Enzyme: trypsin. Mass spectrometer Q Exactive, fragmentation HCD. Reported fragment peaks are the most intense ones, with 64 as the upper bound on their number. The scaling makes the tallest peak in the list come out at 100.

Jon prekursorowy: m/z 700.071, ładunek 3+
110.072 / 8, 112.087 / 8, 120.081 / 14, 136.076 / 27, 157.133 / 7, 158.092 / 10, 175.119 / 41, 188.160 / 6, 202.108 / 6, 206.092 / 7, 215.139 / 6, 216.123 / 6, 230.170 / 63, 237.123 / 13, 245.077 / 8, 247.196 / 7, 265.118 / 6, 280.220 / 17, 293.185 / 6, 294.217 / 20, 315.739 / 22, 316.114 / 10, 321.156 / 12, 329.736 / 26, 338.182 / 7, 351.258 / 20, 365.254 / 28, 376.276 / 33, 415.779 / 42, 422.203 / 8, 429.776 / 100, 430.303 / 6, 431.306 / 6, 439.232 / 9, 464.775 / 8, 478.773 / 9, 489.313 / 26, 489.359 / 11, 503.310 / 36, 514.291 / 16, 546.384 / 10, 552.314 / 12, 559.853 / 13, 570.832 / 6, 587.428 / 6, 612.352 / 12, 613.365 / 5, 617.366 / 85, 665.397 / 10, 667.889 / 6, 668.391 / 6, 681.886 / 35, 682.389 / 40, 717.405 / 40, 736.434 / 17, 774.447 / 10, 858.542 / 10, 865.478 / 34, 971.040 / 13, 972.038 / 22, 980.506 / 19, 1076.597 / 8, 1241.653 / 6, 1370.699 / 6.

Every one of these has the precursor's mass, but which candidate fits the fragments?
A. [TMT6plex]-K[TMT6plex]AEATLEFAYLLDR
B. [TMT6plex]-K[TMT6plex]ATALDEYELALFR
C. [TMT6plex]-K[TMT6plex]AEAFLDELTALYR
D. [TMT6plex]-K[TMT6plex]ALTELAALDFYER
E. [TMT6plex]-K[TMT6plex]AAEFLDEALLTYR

E = [TMT6plex]-K[TMT6plex]AAEFLDEALLTYR. Looking at matched b and y ions, we get 6 for A, 5 for B, 14 for C, 4 for D and 19 for E.

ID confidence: high
Fragment assignments: 429.776 (b(4)++), 617.366 (b(7)++), 230.170 (whole tag), 175.119 (y(1)), 682.389 (b(8)++ iso1), 717.405 (b(9)++), 503.310 (b(5)++), 681.886 (b(8)++), 865.478 (y(7)), 365.254 (b(3)++), 136.076 (Y immonium), 329.736 (b(2)++), 294.217 (b(1)++), 980.506 (y(8)), 736.434 (y(6)), 120.081 (F immonium), 559.853 (b(6)++), 237.123 (int(TY-CO)), 321.156 (y(2)-NH3), 552.314 (y(4)), 665.397 (y(5)), 316.114 (int(DEA)), 158.092 (y(1)-NH3), 858.542 (b(4)), 439.232 (y(3)), 422.203 (y(3)-NH3), 112.087 (R-NH3 immonium), 245.077 (int(DE)), 338.182 (y(2)), 587.428 (b(1)), 215.139 (int(LT)), 265.118 (int(TY))